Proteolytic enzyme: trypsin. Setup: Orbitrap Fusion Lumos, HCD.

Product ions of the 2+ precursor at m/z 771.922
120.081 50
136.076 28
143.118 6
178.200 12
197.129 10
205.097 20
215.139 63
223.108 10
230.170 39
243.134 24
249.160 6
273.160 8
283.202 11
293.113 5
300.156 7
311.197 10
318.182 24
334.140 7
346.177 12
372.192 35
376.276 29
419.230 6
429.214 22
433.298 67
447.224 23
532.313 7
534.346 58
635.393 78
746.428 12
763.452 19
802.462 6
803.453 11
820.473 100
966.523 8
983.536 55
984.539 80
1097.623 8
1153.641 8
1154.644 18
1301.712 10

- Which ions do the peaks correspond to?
  820.473 is y6; 635.393 is y4; 433.298 is y2; 215.139 is a2; 534.346 is y3; 983.536 is y7; 120.081 is Imm-F; 230.170 is intact tag; 372.192 is b3-H2O; 376.276 is y1; 136.076 is Imm-Y; 243.134 is b2; 318.182 is internal-IFG; 447.224 is b4; 429.214 is b4-H2O; 205.097 is internal-FG; 763.452 is y5; 746.428 is y5-NH3; 803.453 is y6-NH3; 1153.641 is y9; 802.462 is y6-H2O; 419.230 is a4

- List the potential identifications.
  - EIFGLYGQTTGK[+229.1629] (0.99)

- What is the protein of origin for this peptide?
  small monomeric GTPase (Sar1a, Q99JZ4), residues 149 to 160.

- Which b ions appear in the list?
  b2 and b4.

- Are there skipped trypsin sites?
  There are none.